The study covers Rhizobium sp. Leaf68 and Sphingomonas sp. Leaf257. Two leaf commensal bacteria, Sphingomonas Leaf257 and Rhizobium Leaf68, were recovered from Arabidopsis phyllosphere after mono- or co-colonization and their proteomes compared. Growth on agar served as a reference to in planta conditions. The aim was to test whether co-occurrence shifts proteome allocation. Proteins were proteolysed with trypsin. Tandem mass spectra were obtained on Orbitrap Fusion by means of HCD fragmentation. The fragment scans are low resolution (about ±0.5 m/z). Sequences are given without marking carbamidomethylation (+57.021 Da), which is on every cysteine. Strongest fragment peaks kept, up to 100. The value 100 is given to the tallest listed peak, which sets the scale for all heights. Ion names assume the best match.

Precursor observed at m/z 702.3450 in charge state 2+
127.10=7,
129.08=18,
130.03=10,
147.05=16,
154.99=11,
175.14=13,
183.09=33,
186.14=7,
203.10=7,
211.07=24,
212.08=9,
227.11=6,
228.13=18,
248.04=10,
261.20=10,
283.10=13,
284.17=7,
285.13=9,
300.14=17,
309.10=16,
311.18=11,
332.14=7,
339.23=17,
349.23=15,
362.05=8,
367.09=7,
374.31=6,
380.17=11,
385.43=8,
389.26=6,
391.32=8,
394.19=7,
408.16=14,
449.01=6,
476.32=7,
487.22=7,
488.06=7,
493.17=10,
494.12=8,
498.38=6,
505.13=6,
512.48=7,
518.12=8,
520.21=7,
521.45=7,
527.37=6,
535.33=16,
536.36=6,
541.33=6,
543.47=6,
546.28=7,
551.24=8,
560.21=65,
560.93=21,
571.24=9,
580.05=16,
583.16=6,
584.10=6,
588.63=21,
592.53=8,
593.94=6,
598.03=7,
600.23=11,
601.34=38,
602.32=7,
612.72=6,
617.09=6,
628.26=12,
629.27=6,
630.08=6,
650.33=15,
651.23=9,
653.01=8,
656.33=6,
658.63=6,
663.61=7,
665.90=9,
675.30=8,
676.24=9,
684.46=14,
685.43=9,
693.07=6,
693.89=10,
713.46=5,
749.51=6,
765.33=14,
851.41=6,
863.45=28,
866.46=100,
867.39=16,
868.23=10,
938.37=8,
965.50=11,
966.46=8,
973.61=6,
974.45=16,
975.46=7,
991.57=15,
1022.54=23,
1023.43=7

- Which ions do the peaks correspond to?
  147.05 y1 +K
248.04 y2 +T
349.23 y3 +T
535.33 y4 +W
650.33 y5 +D
765.33 y6 +D
866.46 y7 +T
965.50 y8 +V
1022.54 y9 +G
560.21 y10++ +P
228.13 b2 +LN
285.13 b3 +G
129.08 y1-H2O
211.07 b2-NH3
520.21 b6-H2O
851.41 b9-H2O
536.36 y4 isotope
867.39 y7 isotope
966.46 y8 isotope
1023.43 y9 isotope

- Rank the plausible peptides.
  LNGPGVTDDWTTK (very strong, 99%)

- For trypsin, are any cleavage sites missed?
  No site was missed.

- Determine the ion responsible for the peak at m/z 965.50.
  For m/z 965.50, the assignment is y8: the last 8 residues (VTDDWTTK), charge 1+.

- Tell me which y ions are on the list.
  y1, y2, y3, y4, y5, y6, y7, y8, y9 and y10.